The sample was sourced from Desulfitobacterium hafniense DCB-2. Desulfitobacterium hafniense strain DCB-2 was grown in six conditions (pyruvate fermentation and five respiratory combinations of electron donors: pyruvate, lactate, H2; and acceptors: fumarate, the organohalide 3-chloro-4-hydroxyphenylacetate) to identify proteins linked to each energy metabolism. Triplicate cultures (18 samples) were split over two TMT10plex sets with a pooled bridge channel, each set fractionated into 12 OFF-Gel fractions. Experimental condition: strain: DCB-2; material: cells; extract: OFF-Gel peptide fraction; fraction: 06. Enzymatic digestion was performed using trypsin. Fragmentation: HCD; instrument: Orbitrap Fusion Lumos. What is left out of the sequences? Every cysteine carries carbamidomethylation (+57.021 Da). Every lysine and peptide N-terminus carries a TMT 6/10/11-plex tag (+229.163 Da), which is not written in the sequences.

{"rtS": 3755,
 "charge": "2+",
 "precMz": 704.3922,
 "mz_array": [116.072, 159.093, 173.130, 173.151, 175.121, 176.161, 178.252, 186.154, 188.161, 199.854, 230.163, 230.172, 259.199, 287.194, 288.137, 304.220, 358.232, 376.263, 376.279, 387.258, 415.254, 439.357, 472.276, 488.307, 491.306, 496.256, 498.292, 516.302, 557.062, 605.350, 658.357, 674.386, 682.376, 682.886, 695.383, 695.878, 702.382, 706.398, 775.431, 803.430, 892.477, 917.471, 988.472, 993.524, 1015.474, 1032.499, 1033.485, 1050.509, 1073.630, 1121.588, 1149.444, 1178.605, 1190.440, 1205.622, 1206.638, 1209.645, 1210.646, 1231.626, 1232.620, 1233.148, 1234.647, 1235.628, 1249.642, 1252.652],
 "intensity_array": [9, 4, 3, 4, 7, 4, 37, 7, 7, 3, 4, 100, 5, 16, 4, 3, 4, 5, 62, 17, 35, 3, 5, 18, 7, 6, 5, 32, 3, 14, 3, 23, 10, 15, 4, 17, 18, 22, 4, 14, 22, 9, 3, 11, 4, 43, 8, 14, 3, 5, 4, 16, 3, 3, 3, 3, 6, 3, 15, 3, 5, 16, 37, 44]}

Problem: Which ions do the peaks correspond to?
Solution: 376.279 y1, 491.306 y2, 605.350 y3, 706.398 y4, 892.477 y5, 993.524 y6, 1121.588 y7, 287.194 b1, 415.254 b2, 516.302 b3, 702.382 b4, 803.430 b5, 917.471 b6, 1032.499 b7, 498.292 b3-H2O, 1015.474 b7-NH3, 259.199 a1, 387.258 a2, 488.307 a3, 674.386 a4, 775.431 a5, 695.383 prec-H2O^2, 695.878 prec-NH3^2, 288.137 internal TW, 159.093 W immonium, 230.172 whole tag

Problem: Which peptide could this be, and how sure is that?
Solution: GQTWTNDK
ID confidence: 99%

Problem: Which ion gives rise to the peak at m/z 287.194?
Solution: mz=287.194; ion=b1; description=the first residue (G), charge 1+

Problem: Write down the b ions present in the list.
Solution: b1, b2, b3, b4, b5, b6 and b7.

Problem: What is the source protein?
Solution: Acetamidase/Formamidase (Dhaf_3981, B8FSX8), residues 129 to 136.